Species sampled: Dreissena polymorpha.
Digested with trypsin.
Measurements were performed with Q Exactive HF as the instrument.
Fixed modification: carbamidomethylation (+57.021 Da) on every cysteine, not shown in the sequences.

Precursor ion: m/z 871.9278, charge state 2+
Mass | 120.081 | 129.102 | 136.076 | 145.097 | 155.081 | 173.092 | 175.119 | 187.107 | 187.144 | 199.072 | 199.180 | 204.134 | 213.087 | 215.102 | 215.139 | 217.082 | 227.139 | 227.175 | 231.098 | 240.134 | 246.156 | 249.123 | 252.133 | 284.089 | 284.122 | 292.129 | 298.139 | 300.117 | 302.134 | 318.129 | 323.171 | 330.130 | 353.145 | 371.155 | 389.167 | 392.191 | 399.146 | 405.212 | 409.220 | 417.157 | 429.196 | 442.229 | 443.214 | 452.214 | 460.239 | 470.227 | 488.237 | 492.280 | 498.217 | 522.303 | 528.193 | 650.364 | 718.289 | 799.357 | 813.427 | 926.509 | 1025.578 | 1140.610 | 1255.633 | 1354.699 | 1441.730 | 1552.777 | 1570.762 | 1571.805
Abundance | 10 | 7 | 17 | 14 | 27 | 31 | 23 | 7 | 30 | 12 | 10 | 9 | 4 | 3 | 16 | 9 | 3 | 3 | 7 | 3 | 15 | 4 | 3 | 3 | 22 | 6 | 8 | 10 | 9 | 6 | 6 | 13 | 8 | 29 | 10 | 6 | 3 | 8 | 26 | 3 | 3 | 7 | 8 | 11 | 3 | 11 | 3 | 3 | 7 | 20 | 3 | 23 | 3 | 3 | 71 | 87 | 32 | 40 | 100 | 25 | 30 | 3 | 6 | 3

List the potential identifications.
1. ATESVDDVIYQIYAR (0.90)

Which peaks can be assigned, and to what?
[(136.076, "Imm-Y"), (145.097, "a2"), (155.081, "b2-H2O"), (173.092, "b2"), (175.119, "y1"), (187.107, "int(SV)"), (199.072, "int(ES-H2O)"), (213.087, "int(TE-H2O)"), (215.102, "int(VD)"), (217.082, "int(ES)"), (231.098, "int(TE)"), (246.156, "y2"), (284.122, "b3-H2O"), (292.129, "int(YQ)"), (300.117, "int(TES-H2O)"), (302.134, "b3"), (318.129, "int(TES)"), (330.130, "int(VDD)"), (371.155, "b4-H2O"), (389.167, "b4"), (392.191, "y3-NH3"), (405.212, "int(IYQ)"), (409.220, "y3"), (429.196, "int(VDDV)"), (443.214, "int(DDVI)"), (460.239, "a5"), (470.227, "b5-H2O"), (488.237, "b5"), (522.303, "y4"), (650.364, "y5"), (718.289, "b7"), (813.427, "y6"), (926.509, "y7"), (1025.578, "y8"), (1140.610, "y9"), (1255.633, "y10"), (1354.699, "y11"), (1441.730, "y12"), (1552.777, "y13-H2O"), (1570.762, "y13")]

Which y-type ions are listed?
y1, y2, y3, y4, y5, y6, y7, y8, y9, y10, y11, y12 and y13.